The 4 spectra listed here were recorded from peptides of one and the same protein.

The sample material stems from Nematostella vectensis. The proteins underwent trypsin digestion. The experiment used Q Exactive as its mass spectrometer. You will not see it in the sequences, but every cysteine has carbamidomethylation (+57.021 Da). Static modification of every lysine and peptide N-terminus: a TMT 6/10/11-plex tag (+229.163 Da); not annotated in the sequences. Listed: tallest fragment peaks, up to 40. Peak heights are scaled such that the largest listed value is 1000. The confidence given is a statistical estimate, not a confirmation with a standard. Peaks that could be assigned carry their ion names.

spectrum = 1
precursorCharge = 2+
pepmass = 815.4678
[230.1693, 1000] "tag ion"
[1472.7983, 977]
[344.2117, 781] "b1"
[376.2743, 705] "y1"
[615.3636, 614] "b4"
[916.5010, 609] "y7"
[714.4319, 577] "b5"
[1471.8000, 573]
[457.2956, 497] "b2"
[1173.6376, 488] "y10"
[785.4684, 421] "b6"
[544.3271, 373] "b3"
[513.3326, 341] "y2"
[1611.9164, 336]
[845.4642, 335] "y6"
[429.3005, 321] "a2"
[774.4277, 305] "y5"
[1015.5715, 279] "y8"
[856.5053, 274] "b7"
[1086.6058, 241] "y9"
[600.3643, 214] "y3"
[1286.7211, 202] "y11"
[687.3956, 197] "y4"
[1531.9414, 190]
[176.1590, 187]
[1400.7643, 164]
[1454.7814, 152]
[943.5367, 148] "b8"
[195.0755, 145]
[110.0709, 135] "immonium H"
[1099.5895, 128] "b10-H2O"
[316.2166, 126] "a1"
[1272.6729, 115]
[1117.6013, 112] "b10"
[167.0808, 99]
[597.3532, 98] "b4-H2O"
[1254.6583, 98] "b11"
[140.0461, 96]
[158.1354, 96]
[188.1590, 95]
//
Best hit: NISAVAASSSHK, probability 0.99

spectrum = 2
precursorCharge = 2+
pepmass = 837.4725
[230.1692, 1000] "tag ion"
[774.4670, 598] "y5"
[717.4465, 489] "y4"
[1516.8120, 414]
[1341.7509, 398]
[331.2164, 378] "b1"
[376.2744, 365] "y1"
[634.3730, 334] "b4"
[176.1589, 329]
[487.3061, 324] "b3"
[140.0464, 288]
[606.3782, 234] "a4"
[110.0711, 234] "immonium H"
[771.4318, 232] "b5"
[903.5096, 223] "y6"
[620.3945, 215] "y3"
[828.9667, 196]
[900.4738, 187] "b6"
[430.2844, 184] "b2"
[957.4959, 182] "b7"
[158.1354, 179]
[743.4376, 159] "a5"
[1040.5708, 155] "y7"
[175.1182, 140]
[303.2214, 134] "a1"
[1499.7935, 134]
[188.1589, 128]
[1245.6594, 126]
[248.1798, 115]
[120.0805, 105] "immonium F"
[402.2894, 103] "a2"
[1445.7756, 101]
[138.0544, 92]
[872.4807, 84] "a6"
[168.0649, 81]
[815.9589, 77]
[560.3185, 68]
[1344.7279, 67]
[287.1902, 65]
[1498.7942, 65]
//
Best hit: TVGFHEGPPFK, probability 0.99

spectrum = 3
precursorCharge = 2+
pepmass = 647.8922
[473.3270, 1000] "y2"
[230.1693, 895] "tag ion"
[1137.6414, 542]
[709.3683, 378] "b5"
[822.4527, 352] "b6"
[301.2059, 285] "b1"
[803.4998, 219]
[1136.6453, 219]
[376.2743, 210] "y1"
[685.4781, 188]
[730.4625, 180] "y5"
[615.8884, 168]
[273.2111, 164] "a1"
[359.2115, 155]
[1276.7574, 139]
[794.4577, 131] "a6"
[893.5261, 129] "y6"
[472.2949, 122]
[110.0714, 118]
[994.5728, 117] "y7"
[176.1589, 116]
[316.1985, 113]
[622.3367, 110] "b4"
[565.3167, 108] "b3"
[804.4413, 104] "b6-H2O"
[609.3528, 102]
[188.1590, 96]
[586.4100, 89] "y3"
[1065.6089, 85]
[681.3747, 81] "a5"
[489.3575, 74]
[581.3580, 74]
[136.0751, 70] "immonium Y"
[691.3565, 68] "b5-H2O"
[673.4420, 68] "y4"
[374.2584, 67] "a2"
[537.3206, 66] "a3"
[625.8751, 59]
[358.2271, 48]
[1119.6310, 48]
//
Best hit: ATYGSLPK, probability 0.99

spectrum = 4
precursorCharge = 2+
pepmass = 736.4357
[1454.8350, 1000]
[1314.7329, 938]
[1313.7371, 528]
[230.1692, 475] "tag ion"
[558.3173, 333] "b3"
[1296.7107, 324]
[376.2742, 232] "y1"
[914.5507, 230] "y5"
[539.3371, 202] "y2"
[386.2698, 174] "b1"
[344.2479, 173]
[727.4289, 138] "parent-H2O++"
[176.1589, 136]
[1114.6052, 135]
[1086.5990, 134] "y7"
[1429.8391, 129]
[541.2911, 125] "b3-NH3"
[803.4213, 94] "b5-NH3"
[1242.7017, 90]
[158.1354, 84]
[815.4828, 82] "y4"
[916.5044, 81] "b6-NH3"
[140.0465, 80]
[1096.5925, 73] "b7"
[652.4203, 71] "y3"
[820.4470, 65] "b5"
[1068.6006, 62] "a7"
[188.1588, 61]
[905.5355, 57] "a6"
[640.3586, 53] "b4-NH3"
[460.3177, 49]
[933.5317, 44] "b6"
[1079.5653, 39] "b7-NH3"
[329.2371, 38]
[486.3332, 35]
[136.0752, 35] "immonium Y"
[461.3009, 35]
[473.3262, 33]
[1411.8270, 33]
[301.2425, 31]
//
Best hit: RGDVYIYK, probability 0.99

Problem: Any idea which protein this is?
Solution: Actin-interacting protein 1 (NEMVEDRAFT_v1g164461, A7RZB4).

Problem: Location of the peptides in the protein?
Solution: ATYGSLPK (7-14), TVGFHEGPPFK (171-181), NISAVAASSSHK (326-337), RGDVYIYK (466-473).

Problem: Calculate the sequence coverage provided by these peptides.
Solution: 39 of the 606 residues, or 6%.